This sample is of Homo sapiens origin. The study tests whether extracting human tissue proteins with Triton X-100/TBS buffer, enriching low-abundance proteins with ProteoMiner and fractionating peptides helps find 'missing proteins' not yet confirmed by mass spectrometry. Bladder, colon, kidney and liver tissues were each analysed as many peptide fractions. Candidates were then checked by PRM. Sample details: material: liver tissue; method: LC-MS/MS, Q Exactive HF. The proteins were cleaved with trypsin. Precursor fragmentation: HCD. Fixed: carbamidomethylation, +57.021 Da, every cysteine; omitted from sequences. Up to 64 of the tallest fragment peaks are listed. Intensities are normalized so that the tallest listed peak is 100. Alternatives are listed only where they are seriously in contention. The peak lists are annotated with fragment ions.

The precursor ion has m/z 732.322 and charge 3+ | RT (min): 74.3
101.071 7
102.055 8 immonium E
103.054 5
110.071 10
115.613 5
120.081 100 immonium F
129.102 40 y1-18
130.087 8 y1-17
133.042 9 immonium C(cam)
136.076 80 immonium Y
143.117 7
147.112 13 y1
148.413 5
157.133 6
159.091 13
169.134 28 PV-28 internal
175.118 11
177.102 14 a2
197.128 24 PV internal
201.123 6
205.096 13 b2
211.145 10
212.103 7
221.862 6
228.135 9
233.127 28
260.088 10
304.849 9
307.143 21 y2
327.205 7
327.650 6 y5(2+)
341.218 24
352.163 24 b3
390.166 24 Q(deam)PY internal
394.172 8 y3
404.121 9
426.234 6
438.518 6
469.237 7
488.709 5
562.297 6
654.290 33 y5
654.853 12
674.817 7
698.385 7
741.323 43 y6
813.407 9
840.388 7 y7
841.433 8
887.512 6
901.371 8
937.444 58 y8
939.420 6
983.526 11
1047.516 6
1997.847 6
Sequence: GFFICDQ(deam)PYEPVSPYSCK (90%) or GFFICDQPYEPVSPYSCK at M+1 (5%)
Theoretical neutral mass: 2193.9387 Da
Protein: Bifunctional glutamate/proline--tRNA ligase (EPRS1, P07814)
Position in protein: 676-693
Measured neutral mass: 2193.944 Da
Order not fixed by the main ion series: G1-F2, I4-E10, P14-Y15